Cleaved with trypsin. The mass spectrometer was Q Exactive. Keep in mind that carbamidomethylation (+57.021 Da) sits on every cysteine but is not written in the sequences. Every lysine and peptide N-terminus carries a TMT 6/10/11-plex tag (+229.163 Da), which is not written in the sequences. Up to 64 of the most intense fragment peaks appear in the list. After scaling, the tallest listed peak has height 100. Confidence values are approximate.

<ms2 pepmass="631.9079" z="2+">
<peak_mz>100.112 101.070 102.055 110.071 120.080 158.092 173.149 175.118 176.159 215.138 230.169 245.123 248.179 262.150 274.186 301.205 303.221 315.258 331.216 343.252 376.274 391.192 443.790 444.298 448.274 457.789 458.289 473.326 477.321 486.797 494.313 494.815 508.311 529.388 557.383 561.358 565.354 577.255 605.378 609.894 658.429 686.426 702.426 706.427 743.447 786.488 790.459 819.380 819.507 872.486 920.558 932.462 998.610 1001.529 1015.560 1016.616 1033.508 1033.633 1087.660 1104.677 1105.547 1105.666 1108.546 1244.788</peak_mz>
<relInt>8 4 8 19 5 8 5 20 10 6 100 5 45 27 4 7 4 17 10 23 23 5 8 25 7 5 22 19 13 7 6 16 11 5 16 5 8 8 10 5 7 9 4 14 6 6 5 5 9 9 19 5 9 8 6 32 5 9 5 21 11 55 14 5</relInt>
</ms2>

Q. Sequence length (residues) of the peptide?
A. The peptide is 7 residues long.

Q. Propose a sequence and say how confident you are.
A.
#1 LTLTQTK, probability 85%
#2 LTITQTK, probability 15%

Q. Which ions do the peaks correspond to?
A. 230.169 = whole tag, 444.298 = b2, 343.252 = b1, 376.274 = y1, 920.558 = y6, 315.258 = a1, 557.383 = b3, 706.427 = y4, 477.321 = y2, 605.378 = y3, 819.507 = y5, 658.429 = b4, 786.488 = b5, 529.388 = a3, 101.070 = imm Q